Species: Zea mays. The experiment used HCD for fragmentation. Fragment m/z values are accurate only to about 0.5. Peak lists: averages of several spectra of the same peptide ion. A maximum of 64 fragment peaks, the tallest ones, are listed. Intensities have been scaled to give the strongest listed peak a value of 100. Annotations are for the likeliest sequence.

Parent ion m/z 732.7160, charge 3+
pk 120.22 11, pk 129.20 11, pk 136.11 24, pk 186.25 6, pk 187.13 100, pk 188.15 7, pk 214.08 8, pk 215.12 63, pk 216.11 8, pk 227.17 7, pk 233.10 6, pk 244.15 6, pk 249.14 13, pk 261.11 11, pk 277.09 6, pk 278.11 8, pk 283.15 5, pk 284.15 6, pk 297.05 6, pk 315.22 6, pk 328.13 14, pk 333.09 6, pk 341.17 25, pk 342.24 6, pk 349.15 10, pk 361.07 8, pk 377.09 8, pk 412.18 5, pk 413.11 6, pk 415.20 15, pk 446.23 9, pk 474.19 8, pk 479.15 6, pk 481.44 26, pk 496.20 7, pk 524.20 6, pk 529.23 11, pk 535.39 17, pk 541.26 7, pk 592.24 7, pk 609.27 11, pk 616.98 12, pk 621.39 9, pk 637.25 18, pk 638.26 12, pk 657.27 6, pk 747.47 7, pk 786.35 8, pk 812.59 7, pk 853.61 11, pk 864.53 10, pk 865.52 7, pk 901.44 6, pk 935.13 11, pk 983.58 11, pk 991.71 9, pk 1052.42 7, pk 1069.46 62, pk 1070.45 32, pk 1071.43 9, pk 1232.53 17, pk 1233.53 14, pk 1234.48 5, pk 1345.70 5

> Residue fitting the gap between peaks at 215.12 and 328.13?
A gap of 113.01 fits leucine or isoleucine (L/I), residue mass 113.08.

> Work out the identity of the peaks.
415.20,y4
529.23,y5 +N
657.27,y6 +K
786.35,y7 +E
901.44,y8 +D
1069.46,y10 +PA
535.39,y10++
1232.53,y11 +Y
616.98,y11++
1345.70,y12 +L
853.61,y16++
935.13,y17++ +Y
991.71,y18++ +L
215.12,b2 +TL
328.13,b3 +L
1052.42,y10-NH3
187.13,a2
120.22,imm F
136.11,imm Y
1070.45,y10 isotope
1233.53,y11 isotope

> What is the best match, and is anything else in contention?
TLLYGGVFLYPADEKNPNGK (0.99)

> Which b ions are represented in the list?
b2 and b3.